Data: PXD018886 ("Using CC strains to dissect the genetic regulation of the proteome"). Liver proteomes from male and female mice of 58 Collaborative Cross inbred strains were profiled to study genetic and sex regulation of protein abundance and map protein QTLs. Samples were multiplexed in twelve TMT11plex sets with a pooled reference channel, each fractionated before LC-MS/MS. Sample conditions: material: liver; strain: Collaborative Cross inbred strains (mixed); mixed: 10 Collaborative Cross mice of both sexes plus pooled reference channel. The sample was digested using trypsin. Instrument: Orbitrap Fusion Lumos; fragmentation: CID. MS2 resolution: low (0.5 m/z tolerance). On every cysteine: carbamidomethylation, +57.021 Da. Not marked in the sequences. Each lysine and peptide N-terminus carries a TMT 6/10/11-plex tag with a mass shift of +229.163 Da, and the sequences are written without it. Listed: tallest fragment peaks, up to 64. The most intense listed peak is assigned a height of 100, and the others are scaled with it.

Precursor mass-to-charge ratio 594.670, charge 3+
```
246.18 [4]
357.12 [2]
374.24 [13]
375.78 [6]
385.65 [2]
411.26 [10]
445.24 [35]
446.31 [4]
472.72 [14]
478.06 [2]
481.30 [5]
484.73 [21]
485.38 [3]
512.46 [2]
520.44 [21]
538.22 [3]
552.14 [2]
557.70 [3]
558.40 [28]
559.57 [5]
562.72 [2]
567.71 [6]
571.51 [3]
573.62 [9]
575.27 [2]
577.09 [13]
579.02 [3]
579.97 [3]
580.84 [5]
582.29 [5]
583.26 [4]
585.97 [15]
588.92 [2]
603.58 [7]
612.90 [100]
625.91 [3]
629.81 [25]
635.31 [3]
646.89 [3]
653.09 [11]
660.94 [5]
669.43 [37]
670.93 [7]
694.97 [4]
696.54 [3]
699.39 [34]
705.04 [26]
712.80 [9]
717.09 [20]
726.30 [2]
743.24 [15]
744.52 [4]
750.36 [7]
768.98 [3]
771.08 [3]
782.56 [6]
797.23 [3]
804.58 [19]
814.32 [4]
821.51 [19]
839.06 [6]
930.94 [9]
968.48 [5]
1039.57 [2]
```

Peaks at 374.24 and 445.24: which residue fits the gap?
The residue mass of alanine (A) is 71.04, which matches the gap of 71.00.

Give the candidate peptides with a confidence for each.
M[Oxidation]LLFAFANALAQAR, 99%

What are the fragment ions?
246.18,y2
374.24,y3
411.26,b5²⁺
445.24,y4
446.31,y4 13C
481.30,y9²⁺
520.44,b7²⁺
558.40,y5
559.57,y5 13C
612.90,b9²⁺
646.89,y12²⁺
669.43,b10²⁺
705.04,b11²⁺
743.24,y7
750.36,b4
768.98,b12²⁺
804.58,b13²⁺
821.51,b5
968.48,b6
1039.57,b7